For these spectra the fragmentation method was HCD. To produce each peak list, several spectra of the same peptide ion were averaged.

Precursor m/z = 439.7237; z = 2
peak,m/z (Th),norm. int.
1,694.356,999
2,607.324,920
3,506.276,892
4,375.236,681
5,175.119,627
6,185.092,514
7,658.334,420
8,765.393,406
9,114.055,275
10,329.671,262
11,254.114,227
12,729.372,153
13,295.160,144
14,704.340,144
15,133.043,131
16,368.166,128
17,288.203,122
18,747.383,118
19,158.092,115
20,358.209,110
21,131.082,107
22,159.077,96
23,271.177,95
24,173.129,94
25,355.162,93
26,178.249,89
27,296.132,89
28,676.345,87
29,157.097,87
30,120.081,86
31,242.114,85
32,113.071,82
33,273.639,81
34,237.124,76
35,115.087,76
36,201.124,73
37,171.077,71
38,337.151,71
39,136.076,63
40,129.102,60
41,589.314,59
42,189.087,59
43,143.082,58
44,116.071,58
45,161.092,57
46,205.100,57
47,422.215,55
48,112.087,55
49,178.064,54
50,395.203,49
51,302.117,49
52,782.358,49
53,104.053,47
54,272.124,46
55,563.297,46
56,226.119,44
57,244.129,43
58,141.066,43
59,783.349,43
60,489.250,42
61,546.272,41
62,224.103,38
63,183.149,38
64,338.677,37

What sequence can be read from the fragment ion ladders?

The precursor is at m/z 439.7237, its charge is 2+, and its neutral mass is 877.433 Da.

Starting from water plus a proton (19.018), the y series reads from the C-terminus:
y1 175.119: +156.101 = R
y2 288.203: +113.084 = L/I
y3 375.236: +87.033 = S
y4 506.276: +131.040 = M
y5 607.324: +101.048 = T
y6 694.356: +87.032 = S
y7 765.393: +71.037 = A
MH+ exceeds the last y ion by 113.05, corresponding to A with the terminal +42.01

b-ion series, N-terminus onward, starting at 1.007 (a proton):
b1 114.055: +113.048 = A with the terminal +42.01
b2 185.092: +71.037 = A
b3 272.124: +87.032 = S

The assignment is (ac)-AASTMSIR, and calculation gives its mass as 877.433 Da. The mass differences alone cannot distinguish L from I.

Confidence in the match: 99%
Matched peaks:
ion	m/z
immonium M	104.053
immonium R-NH3	112.087
b1	114.055
internal AS-CO	131.082
internal AS-H2O	141.066
a2	157.097
y1-NH3	158.092
internal AS	159.077
internal ST-CO	161.092
internal ST-H2O	171.077
internal SI-CO	173.129
y1	175.119
b2	185.092
internal ST	189.087
internal SI	201.124
a3	244.129
b3-H2O	254.114
y2-NH3	271.177
b3	272.124
y2	288.203
y5-H2O^2	295.160
y6-H2O^2	338.677
b4-H2O	355.162
y3-NH3	358.209
y3	375.236
y4-NH3	489.250
y4	506.276
y5-H2O	589.314
y5	607.324
y6-H2O	676.345
y6	694.356
y7-H2O	747.383
y7	765.393